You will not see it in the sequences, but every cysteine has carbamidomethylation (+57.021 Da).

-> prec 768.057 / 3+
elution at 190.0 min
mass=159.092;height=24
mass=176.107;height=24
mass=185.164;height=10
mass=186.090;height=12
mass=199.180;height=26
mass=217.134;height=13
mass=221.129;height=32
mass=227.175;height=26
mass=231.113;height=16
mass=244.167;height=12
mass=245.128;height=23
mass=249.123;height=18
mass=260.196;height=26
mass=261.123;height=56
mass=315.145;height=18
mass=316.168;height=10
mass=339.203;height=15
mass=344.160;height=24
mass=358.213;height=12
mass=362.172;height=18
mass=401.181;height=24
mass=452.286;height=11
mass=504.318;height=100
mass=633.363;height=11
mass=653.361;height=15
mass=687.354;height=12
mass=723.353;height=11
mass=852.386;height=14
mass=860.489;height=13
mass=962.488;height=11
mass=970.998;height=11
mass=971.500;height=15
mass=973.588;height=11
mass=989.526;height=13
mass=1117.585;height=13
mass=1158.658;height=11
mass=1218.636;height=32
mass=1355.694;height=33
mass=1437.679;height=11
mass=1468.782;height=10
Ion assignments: immonium W 159.092; internal-PF-28 217.134; internal-FT-28 221.129; internal-FT-18 231.113; internal-PF 245.128; internal-FT 249.123; y2 260.196; b2 261.123; internal-WQ 315.145; b3-18 344.160; internal-PFL 358.213; b3 362.172; b4-18 401.181; y4 504.318; y5 633.363; y7 860.489; y16-17(2+) 962.488; y16(2+) 970.998; y16(2+) isotope 971.500; y8 989.526; y9 1117.585; y10 1218.636; y11 1355.694; y12 1468.782
First choice: [Acetyl]-AFTGTWQIHTQENLEPFLK
Probability: 99%
Other candidates: none in contention
PTMs: acetylation on the N-terminus
Calculated mass: 2301.1430 Da
Matched intensity: 71%
Bonds covered: 11 of 18
Protein match: Fatty acid-binding protein, liver-like (LOC100226705, H0YSF2)
Residues: 2-20
Protein's organism: Taeniopygia guttata
Measured neutral mass: 2301.149 Da
Residues whose order the peaks leave open: A1-F2, G4-Q7, N13-L14, P16-F17, L18-K19

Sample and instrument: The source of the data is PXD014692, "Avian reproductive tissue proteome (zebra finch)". Sample: Taeniopygia guttata. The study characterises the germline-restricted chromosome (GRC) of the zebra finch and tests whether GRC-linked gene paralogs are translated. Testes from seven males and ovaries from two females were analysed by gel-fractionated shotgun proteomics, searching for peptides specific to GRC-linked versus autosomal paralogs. Conditions of this sample: run type: fraction series; extract: RIPA buffer protein extract, SDS-PAGE in-gel tryptic digest. Digested with trypsin. Recorded with HCD fragmentation (instrument: Q Exactive).